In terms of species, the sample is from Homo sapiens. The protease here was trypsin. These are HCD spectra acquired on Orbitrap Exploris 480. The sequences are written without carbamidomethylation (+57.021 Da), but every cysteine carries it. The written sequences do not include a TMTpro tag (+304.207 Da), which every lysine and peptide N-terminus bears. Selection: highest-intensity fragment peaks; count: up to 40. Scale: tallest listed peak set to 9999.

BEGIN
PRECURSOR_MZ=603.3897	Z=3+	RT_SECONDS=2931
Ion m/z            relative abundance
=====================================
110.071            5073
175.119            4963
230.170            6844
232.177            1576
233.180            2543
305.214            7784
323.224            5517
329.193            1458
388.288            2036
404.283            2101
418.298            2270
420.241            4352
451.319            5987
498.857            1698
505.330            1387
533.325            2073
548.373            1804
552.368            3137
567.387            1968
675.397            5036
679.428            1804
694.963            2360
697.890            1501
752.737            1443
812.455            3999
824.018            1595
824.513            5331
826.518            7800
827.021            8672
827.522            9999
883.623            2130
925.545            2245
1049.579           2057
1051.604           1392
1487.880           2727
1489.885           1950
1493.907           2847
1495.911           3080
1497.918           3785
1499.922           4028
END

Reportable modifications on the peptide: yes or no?
Negative.

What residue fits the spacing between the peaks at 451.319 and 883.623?
Observed 432.304, residue mass 432.302, matched to lysine (K) with a TMTpro tag.

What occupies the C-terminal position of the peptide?
Residue: lysine (K).

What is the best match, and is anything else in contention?
DIAAHIKK, high

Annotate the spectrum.
110.071	imm(H)
305.214	cleaved tag
420.241	b1
451.319	y1
498.857	y3^2
505.330	a2
533.325	b2
567.387	y4^2
675.397	b4
679.428	b7^2
694.963	y7^2
812.455	b5
883.623	y2
925.545	b6

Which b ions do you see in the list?
b1, b2, b4, b5, b6 and b7.

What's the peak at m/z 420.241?
The peak at m/z 420.241 belongs to b1, i.e. the first residue (D), charge 1+.

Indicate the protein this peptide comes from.
Dynein light chain 1, cytoplasmic (DYNLL1, P63167), residues 37 to 44.

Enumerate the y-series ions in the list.
y1, y2, y3, y4 and y7.